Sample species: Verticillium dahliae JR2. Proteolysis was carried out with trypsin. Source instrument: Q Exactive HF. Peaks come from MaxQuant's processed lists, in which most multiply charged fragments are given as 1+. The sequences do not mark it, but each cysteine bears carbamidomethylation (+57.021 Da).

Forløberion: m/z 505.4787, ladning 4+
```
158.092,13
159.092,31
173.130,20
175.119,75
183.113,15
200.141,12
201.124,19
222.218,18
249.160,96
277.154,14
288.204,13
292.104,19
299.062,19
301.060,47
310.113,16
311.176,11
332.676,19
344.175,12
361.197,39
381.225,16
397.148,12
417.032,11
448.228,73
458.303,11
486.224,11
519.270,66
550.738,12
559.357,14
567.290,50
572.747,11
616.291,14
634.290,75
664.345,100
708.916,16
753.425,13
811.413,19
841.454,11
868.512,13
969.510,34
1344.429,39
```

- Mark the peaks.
    175.119 y1
  361.197 y2
  448.228 y3
  519.270 y4
  634.290 y5
  616.291 y15³⁺
  310.113 b3
  397.148 b4
  158.092 y1-NH3
  344.175 y2-NH3
  292.104 b3-H2O
  159.092 Imm-W

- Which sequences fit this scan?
  1. GDHSNFVRDDELDASWR, probability 99%

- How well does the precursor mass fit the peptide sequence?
  From the calculated m/z, 505.4792, an error of -1.1 ppm follows.

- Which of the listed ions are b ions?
  b3 and b4.

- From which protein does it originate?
  Glucose-6-phosphate 1-dehydrogenase (BJF96_g4706, A0A2J8CK83), residues 430 to 446.

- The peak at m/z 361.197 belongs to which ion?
  mz=361.197; ion=y2; description=the last 2 residues (WR), charge 1+